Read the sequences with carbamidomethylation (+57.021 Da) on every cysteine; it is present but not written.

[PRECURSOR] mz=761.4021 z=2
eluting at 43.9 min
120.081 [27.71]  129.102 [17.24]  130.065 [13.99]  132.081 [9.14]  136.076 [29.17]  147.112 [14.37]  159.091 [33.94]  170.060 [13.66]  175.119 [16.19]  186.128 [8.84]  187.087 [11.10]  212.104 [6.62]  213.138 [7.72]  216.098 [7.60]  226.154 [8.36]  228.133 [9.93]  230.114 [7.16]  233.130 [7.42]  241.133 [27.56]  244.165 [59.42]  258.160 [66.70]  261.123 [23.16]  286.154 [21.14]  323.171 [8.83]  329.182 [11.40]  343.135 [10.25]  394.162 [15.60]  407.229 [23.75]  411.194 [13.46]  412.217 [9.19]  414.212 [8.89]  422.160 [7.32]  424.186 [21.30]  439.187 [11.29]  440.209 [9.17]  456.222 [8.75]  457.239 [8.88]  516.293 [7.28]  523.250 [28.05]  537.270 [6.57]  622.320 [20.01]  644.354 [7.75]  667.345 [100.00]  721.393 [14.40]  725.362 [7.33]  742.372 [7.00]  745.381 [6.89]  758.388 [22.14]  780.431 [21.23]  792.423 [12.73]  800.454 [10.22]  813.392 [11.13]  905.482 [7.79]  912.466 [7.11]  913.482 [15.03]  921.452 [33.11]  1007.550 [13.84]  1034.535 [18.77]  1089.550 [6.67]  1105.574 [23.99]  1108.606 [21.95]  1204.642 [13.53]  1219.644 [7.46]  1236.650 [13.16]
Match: WVQTNIIPYYPK 90%
Modifications: none
Calculated mass: 1520.8028 Da
Precursor mass error: -8.6 ppm
Intensity explained: 53%
Cleavages seen: 8 of 11
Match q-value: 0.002
Measured neutral mass: 1520.790 Da
Residues the ladder does not order: W1-V2, N5-I6, P8-Y9
Labelled peaks: 147.112 is y1 +K | 244.165 is y2 +P | 407.229 is y3 +Y | 667.345 is y5 +PY | 780.431 is y6 +I | 1007.550 is y8 +NI | 1108.606 is y9 +T | 1236.650 is y10 +Q | 286.154 is b2 +WV | 414.212 is b3 +Q | 129.102 is y1-H2O | 226.154 is y2-H2O | 1219.644 is y10-NH3 | 725.362 is b6-NH3 | 258.160 is a2 | 212.104 is int(QT-H2O) | 216.098 is int(TN) | 228.133 is int(VQ) | 230.114 is int(QT) | 233.130 is int(PY-CO) | 261.123 is int(PY) | 329.182 is int(VQT) | 424.186 is int(PYY) | 457.239 is int(QTNI) | 537.270 is int(IPYY) | 136.076 is imm Y | 159.091 is imm W

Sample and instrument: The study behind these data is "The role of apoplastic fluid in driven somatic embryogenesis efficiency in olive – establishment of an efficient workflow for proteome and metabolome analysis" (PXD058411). Organism of origin: Olea europaea subsp. europaea. Experimental condition: strain: cultivar Galega vulgar, embryogenic line; material: conditioned culture medium (secretome). The digestion used trypsin. Acquisition instrument: Orbitrap Exploris 240.